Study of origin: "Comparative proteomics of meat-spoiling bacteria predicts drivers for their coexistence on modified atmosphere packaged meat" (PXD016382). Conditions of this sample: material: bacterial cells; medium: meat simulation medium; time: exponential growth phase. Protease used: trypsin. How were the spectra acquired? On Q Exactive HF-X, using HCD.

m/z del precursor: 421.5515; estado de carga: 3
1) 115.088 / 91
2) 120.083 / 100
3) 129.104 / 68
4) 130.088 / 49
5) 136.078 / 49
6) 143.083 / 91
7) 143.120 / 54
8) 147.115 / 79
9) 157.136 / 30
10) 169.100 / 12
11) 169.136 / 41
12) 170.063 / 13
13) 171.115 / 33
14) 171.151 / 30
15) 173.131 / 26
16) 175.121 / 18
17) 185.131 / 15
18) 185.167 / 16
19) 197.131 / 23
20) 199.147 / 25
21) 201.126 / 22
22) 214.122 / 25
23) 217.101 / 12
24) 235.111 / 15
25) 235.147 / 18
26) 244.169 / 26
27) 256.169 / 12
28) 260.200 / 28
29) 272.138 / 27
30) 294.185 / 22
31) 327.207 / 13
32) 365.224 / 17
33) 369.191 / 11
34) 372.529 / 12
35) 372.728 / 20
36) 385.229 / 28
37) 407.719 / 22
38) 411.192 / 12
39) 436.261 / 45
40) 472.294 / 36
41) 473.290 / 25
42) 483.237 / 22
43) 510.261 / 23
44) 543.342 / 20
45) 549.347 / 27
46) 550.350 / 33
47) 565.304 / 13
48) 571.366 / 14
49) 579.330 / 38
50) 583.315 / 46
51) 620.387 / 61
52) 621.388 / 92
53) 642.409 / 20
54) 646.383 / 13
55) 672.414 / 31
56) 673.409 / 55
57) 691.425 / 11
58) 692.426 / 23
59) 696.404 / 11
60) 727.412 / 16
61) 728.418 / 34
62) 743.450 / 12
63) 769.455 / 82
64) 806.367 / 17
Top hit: none found